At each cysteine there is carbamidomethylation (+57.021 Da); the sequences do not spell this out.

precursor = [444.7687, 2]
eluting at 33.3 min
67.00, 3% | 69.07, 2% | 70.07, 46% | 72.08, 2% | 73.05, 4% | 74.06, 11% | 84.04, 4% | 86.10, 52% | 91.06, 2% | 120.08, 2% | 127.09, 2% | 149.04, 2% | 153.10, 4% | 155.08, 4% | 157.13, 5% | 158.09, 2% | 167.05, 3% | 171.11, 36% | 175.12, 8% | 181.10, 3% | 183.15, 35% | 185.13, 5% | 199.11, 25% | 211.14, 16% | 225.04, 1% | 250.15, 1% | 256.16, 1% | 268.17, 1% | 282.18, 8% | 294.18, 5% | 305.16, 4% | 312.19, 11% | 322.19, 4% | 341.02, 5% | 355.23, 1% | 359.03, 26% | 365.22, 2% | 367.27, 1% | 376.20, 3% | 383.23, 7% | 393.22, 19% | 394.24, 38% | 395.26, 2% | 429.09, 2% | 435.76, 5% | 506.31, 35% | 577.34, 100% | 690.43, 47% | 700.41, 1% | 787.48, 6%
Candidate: TPIAIAFR
Confidence: 99%
Competing matches: n/a
Elemental formula: C42H69N11O10
Intensity explained: 88%
Bond coverage: 7 of 7
Taxon: Nezara viridula
Neutral mass: 887.523 Da
Order taken from the database: none
Peak labels: 70.07 is immonium P, 74.06 is a1, 86.10 is immonium L/I, 120.08 is immonium F, 157.13 is int. IA-28, 158.09 is y1-17, 171.11 is a2, 175.12 is y1, 181.10 is b2-18, 183.15 is int. PI-28, 185.13 is int. IA, 199.11 is b2, 211.14 is int. PI, 256.16 is int. AIA, 282.18 is int. PIA, 294.18 is b3-18, 305.16 is y2-17, 312.19 is b3, 322.19 is y2, 355.23 is a4, 365.22 is b4-18, 376.20 is y3-17, 383.23 is b4, 393.22 is y3, 394.24 is y7^2, 395.26 is int. PIAI, 435.76 is precursor-18^2, 506.31 is y4, 577.34 is y5, 690.43 is y6, 787.48 is y7

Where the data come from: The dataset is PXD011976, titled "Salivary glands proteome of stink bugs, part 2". Source organism: Nezara viridula. Recorded for this sample: material: salivary glands; sex and stage: mature female; extract: soluble protein extract, trypsin digest. Enzyme used for proteolysis: trypsin. Instrument | Q Exactive Plus.